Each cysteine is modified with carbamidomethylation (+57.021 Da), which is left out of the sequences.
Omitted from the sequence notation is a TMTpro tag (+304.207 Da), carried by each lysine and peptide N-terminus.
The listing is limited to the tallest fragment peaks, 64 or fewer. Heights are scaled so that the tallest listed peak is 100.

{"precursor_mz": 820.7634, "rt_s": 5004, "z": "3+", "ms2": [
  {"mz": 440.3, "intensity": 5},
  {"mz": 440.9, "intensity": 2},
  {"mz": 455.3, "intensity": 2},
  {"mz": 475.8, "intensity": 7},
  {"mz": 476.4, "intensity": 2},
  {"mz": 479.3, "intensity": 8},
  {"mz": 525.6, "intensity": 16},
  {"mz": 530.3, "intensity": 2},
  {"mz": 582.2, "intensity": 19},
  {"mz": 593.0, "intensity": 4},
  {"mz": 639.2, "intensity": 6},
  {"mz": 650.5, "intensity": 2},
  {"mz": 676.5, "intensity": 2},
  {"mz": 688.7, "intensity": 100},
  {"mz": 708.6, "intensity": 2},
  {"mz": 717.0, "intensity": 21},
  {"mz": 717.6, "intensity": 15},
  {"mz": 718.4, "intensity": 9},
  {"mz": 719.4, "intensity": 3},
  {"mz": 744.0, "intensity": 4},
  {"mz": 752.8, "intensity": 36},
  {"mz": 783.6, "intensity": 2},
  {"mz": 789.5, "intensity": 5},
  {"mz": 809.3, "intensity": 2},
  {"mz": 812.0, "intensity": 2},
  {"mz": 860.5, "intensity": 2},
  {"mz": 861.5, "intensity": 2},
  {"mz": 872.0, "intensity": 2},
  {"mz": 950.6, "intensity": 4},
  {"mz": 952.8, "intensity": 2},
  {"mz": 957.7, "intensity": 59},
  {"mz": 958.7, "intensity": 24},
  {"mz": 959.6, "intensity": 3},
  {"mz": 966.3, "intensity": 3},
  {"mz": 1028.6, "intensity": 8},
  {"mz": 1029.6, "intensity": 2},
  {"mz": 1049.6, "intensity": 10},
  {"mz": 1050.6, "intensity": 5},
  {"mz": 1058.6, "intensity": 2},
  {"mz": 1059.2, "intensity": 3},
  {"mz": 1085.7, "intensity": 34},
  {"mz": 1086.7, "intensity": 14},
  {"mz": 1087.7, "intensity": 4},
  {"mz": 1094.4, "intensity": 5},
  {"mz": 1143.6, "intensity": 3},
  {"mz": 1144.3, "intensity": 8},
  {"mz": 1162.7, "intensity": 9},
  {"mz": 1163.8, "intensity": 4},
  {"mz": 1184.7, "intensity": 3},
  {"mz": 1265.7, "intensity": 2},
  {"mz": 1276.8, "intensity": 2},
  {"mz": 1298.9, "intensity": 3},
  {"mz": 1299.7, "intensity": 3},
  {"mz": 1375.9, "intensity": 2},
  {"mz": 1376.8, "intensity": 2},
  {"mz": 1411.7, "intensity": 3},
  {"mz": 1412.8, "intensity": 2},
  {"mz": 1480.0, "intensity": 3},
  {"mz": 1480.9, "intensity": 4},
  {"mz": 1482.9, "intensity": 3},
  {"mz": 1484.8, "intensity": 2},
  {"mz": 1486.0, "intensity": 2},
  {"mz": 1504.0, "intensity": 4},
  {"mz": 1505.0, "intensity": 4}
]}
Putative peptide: SNCNVAVINVGAPAAGMNAAVR 0.99
Modified residues: only the fixed ones; Elemental formula: C96[13C]7H175N31[15N]2O32S2; Calculated monoisotopic mass: 2459.2698 Da; Mass error: -0.6 ppm; Intensity explained: 78%; Cleavages seen: 12 of 21; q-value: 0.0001; Order not fixed by the main ion series: S1-A6, G16-A19, A20-V21
Fragment matches: 688.7 is b10++, 957.7 is y10, 752.8 is b12++, 1085.7 is y12, 958.7 is y10 isotope, 717.0 is b11++, 582.2 is b8++, 525.6 is b7++, 1086.7 is y12 isotope, 1049.6 is b7, 1162.7 is b8, 1028.6 is y11, 479.3 is y10++, 789.5 is y8, 1050.6 is b7 isotope, 950.6 is b6, 1504.0 is b12, 593.0 is y13++, 1163.8 is b8 isotope, 1505.0 is b12 isotope, 1143.6 is b21++, 1411.7 is y15, 1184.7 is y13, 1298.9 is y14, 872.0 is b15++, 1375.9 is b10, 1029.6 is y11 isotope, 1058.6 is b19++, 860.5 is y9, 1376.8 is b10 isotope, 1412.8 is y15 isotope

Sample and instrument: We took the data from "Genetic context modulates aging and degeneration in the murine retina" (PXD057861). Taxon: Mus musculus. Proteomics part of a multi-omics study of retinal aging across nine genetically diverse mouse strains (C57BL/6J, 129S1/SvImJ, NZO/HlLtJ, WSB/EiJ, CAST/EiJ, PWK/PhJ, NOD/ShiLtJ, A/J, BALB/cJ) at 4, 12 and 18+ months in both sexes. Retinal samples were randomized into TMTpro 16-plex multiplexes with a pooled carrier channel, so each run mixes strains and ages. Peptides were generated by digestion with trypsin. Mass spectrometer: Orbitrap Eclipse. Fragmentation method: CID. Fragments were measured at unit resolution, so match them within 0.5 m/z.